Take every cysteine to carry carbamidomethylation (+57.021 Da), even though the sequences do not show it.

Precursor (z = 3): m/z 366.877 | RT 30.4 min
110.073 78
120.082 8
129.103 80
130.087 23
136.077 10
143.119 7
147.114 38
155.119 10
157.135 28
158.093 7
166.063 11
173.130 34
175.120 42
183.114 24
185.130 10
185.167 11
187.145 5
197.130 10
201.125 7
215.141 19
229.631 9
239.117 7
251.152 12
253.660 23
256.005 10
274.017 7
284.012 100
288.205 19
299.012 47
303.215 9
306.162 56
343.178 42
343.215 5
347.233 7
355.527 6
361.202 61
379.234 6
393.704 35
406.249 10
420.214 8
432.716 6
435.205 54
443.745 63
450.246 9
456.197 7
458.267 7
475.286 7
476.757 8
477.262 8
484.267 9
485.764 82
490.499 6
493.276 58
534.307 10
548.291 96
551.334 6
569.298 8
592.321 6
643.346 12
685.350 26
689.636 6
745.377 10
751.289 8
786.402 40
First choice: KALTHLEMR (99%)
Modifications: none | Chemical formula: C47H83N15O13S | Calculated mass: 1097.6015 Da | Share of listed intensity explained: 52% | Bonds covered: 8 of 8 | Species: Homo sapiens | Precursor neutral mass: 1097.609 Da | Residues whose order the peaks leave open: none
Matched peaks:
- 110.073: imm. H
- 157.135: internal-AL-CO
- 158.093: y1-NH3
- 175.120: y1
- 183.114: b2-NH3
- 185.130: internal-AL
- 187.145: internal-LT-CO
- 197.130: internal-LT-H2O
- 215.141: internal-LT
- 239.117: internal-TH
- 251.152: internal-HL
- 306.162: y2
- 343.178: y5 2+
- 361.202: p-NH3 3+
- 393.704: y6 2+
- 435.205: y3
- 450.246: y7 2+
- 476.757: y8-H2O 2+
- 477.262: y8-H2O 2+ isotope
- 485.764: y8 2+
- 534.307: b5-NH3
- 548.291: y4
- 551.334: b5
- 685.350: y5
- 786.402: y6

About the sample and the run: In terms of species, the sample is from Homo sapiens. Protease used: trypsin. Fragmentation used: HCD.